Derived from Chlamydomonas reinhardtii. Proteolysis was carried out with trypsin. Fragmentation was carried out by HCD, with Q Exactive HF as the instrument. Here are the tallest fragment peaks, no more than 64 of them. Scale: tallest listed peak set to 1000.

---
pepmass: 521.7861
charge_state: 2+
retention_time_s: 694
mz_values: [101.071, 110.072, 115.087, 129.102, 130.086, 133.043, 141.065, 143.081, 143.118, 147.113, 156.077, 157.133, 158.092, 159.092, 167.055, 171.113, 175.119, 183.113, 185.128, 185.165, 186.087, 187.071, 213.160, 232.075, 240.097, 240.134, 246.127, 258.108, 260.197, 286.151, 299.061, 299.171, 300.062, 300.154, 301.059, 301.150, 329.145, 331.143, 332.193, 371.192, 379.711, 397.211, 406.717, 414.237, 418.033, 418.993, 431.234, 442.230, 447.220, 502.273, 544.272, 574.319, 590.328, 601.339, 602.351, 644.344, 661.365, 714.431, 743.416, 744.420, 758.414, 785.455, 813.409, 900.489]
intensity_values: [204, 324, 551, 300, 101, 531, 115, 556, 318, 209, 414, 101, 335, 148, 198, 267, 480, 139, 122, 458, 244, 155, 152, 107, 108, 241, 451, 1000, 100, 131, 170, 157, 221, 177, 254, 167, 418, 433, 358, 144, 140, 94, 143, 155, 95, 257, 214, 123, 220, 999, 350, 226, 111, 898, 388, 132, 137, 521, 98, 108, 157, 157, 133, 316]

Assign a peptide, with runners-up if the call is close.
AADALVAQQR (0.99)

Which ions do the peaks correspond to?
101.071 -> imm. Q, 115.087 -> a2, 143.081 -> b2, 158.092 -> y1-NH3, 175.119 -> y1, 240.097 -> b3-H2O, 258.108 -> b3, 286.151 -> y2-NH3, 299.171 -> internal VAQ, 300.154 -> internal DAL, 301.150 -> a4, 329.145 -> b4, 371.192 -> internal ADAL, 414.237 -> a5, 431.234 -> y3, 442.230 -> b5, 502.273 -> y4, 601.339 -> y5, 714.431 -> y6, 785.455 -> y7, 900.489 -> y8

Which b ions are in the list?
b2, b3, b4 and b5.

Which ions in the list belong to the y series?
y1, y3, y4, y5, y6, y7 and y8.

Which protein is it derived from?
PLAT domain-containing protein (CHLRE_03g166800v5, A0A2K3DWS6), residues 1893 to 1902.